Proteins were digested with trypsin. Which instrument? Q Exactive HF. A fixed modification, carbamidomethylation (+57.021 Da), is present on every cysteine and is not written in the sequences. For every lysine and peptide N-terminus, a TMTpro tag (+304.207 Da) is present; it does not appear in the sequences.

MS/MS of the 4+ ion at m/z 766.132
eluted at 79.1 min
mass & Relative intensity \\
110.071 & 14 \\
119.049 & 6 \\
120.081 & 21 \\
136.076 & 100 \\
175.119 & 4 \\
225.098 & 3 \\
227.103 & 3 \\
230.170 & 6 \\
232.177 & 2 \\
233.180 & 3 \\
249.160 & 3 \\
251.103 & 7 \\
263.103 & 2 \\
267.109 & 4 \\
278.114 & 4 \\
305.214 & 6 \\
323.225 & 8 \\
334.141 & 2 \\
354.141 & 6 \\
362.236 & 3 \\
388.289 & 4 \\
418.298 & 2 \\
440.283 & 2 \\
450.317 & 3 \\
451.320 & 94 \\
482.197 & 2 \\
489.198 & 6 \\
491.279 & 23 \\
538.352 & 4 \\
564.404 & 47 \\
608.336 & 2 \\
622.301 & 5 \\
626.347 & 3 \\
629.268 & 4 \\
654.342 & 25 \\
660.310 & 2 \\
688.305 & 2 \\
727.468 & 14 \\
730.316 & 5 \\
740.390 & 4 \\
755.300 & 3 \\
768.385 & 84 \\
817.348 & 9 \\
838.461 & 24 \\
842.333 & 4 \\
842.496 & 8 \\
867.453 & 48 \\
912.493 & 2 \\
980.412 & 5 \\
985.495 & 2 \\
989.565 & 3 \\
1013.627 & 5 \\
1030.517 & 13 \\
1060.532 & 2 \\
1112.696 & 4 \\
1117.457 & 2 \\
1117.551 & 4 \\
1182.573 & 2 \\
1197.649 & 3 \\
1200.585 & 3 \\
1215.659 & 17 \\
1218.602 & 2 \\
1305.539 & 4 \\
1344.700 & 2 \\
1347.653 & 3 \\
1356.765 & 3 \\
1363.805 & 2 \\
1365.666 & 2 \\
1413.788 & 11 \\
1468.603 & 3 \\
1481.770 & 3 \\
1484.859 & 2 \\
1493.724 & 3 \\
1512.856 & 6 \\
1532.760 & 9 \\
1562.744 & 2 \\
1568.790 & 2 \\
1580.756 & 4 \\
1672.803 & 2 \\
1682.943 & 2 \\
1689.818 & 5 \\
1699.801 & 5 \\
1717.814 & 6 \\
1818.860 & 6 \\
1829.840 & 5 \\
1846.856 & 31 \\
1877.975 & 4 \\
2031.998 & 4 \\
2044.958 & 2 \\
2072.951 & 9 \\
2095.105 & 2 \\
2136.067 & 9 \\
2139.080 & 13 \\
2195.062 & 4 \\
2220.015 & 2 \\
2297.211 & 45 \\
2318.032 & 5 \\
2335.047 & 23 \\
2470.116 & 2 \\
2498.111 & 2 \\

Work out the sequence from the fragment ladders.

The precursor at m/z 766.132, charge 4+, has a neutral mass of 3060.499 Da.

Series: y; read from: C-terminus; start: water plus a proton (19.018):
y1 451.320: +432.302 = K(+304.21)
y2 564.404: +113.084 = L/I
y3 727.468: +163.064 = Y
y4 842.496: +115.028 = D
y5 989.565: +147.069 = F
y7 1215.659: +226.094 = maybe E + P; order not shown
y8 1344.700: +129.041 = E
y9 1481.770: +137.070 = H
y10 1568.790: +87.020 = S
y(n) 2031.998: +463.208 = residues left unassigned
y(n) 2195.062: +163.064 = Y
From the final y ion to the full peptide (MH+): 866.44 = residues left unassigned

Starting from a proton (1.007), the b series reads from the N-terminus:
b1 362.236: +361.229 = G with the terminal +304.21
b2 491.279: +129.043 = E
b3 654.342: +163.063 = Y
b4 768.385: +114.043 = N
b5 867.453: +99.068 = V
b6 1030.517: +163.064 = Y
b7 1117.551: +87.034 = S
b8 1218.602: +101.051 = T
b9 1365.666: +147.064 = F
b10 1493.724: +128.058 = Q
b11 1580.756: +87.032 = S
b12 1717.814: +137.058 = H
b13 1846.856: +129.042 = E
b15 2072.951: +226.095 = maybe E + P; order not shown
b16 2220.015: +147.064 = F
b17 2335.047: +115.032 = D
b18 2498.111: +163.064 = Y
What is left from the last b ion to MH+ less water: 545.38 = maybe K(+304.21) + L/I; order not shown

Sequence with mass gaps: GEYNVYSTFQSHE<226.095>FDYLK. L stands for leucine or isoleucine, which have the same mass.

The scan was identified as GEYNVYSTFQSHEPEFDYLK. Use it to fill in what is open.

Gap 226.095 -> PE (226.095)
Calculated mass 3060.500 Da; observed 3060.499 Da.

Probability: 0.99
Annotation: y1 at 451.32 | y2 at 564.40 | y3 at 727.47 | y4 at 842.50 | y5 at 989.57 | y7 at 1215.66 | y7²⁺ at 608.34 | y8 at 1344.70 | y9 at 1481.77 | y10 at 1568.79 | y14 at 2032.00 | y15 at 2195.06 | b1 at 362.24 | b2 at 491.28 | b3 at 654.34 | b4 at 768.39 | b5 at 867.45 | b6 at 1030.52 | b7 at 1117.55 | b8 at 1218.60 | b9 at 1365.67 | b10 at 1493.72 | b11 at 1580.76 | b12 at 1717.81 | b13 at 1846.86 | b15 at 2072.95 | b16 at 2220.02 | b17 at 2335.05 | b18 at 2498.11 | y7-H2O at 1197.65 | b8-H2O at 1200.59 | b9-H2O at 1347.65 | b11-H2O at 1562.74 | b12-H2O at 1699.80 | b13-NH3 at 1829.84 | b17-NH3 at 2318.03 | a3 at 626.35 | a4 at 740.39 | a12 at 1689.82 | a13 at 1818.86 | a15 at 2044.96 | a18 at 2470.12 | int. SH at 225.10 | int. EP at 227.10 | int. YS at 251.10 | int. FD at 263.10 | int. HE at 267.11 | int. YN at 278.11 | int. SHE at 354.14 | int. QSHE at 482.20 | int. PEFD at 489.20 | imm H at 110.07 | imm F at 120.08 | imm Y at 136.08 | tag ion at 305.21